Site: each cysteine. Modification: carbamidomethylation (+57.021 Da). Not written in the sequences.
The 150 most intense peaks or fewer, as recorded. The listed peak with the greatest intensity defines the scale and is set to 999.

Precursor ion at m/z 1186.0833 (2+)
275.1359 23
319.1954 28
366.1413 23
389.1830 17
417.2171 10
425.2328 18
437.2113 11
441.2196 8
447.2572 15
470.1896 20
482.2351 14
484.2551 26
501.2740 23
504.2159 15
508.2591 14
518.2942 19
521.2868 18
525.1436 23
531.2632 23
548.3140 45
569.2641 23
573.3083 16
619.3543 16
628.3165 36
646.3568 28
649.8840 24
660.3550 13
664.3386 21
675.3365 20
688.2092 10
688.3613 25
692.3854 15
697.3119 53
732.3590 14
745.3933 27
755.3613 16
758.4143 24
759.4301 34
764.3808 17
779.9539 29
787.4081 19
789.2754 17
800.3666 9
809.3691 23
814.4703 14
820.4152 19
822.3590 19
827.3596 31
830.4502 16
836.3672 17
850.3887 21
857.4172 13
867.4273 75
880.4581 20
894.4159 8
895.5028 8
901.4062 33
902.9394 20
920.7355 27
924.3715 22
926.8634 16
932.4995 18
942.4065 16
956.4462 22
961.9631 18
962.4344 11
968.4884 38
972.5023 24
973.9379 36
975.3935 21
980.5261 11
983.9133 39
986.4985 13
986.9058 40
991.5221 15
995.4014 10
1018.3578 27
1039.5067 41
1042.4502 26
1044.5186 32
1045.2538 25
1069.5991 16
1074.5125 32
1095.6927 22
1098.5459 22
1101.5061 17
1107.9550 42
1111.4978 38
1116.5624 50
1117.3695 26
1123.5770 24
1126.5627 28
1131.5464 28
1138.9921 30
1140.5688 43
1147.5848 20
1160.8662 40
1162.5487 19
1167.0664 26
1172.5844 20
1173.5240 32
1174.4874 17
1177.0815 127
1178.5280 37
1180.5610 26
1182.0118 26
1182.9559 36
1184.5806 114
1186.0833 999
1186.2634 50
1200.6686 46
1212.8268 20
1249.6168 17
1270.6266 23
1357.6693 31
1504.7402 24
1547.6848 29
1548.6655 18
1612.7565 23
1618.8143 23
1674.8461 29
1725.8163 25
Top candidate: YEYLQGIFSFSNYIQAQTAK (99%)
PTMs: none
Formula: C111H159N25O33
Monoisotopic mass: 2370.1532 Da
Error: -0.5 ppm
Backbone bonds with an ion: 11 of 19
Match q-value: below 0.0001
Observed mass: 2370.152 Da
Annotation:
m/z 319.1954: y3
m/z 447.2572: y4
m/z 501.2740: y5-NH3
m/z 518.2942: y5
m/z 569.2641: b4
m/z 646.3568: y6
m/z 697.3119: b5
m/z 759.4301: y7
m/z 850.3887: b7-NH3
m/z 867.4273: b7
m/z 1101.5061: b9
m/z 1123.5770: y10
m/z 1177.0815: prec-H2O++
m/z 1186.0833: prec++
m/z 1270.6266: y11
m/z 1357.6693: y12
m/z 1504.7402: y13
m/z 1612.7565: b13
m/z 1674.8461: y15
m/z 1725.8163: b14

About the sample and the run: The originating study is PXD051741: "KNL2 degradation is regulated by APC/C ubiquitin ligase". Sampled organism(s): Arabidopsis thaliana. Sample details: extract: IgG bead affinity purification, in-gel tryptic digest. Enzymatic digestion was performed using trypsin. These spectra were measured on maXis.